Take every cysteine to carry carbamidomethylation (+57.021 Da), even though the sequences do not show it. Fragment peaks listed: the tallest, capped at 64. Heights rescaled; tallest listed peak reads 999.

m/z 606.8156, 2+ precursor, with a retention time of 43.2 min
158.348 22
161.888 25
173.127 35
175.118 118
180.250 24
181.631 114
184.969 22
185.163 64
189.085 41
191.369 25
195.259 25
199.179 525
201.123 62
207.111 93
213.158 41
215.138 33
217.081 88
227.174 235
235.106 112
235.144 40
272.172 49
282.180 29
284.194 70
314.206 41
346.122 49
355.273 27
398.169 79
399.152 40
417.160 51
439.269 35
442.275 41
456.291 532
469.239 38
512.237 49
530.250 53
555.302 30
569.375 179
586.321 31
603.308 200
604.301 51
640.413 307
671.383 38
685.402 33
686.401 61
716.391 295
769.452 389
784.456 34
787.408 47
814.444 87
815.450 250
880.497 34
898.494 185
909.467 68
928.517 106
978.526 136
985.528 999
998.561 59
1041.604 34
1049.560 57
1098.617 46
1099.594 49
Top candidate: YAYVLGELER (confident, 99%)
Modifications: none
Formula: C56H85N13O17
Calculated monoisotopic mass: 1211.6186 Da
Error: -1.6 ppm
Backbone bonds with an ion: 7 of 9
Protein: NADPH dehydrogenase 2 (OYE2, Q03558)
Residues: 266-275
Measured neutral mass: 1211.617 Da
Specificity: one end was not made by the enzyme
Residues the ladder does not order: G6-L8
Peaks accounted for:
158.348 22 ?
161.888 25 ?
173.127 35 ?
175.118 118 y1
180.250 24 ?
181.631 114 ?
184.969 22 ?
185.163 64 ?
189.085 41 ?
191.369 25 ?
195.259 25 ?
199.179 525 ?
201.123 62 ?
207.111 93 a2
213.158 41 ?
215.138 33 ?
217.081 88 ?
227.174 235 ?
235.106 112 b2
235.144 40 ?
272.172 49 ?
282.180 29 ?
284.194 70 ?
314.206 41 ?
346.122 49 ?
355.273 27 ?
398.169 79 b3
399.152 40 ?
417.160 51 ?
439.269 35 ?
442.275 41 ?
456.291 532 ?
469.239 38 ?
512.237 49 ?
530.250 53 ?
555.302 30 ?
569.375 179 ?
586.321 31 ?
603.308 200 y5
604.301 51 ?
640.413 307 ?
671.383 38 ?
685.402 33 ?
686.401 61 ?
716.391 295 y6
769.452 389 ?
784.456 34 ?
787.408 47 ?
814.444 87 ?
815.450 250 y7
880.497 34 ?
898.494 185 ?
909.467 68 b8
928.517 106 ?
978.526 136 y8
985.528 999 ?
998.561 59 ?
1041.604 34 ?
1049.560 57 y9
1098.617 46 ?
1099.594 49 ?

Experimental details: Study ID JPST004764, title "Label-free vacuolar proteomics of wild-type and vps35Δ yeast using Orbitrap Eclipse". Sample organism: Saccharomyces cerevisiae. Experimental condition: strain: BY4741; material: isolated vacuoles; genotype: wild type; time: stationary phase. The digesting enzyme was trypsin. Which instrument and fragmentation? Orbitrap Eclipse and HCD.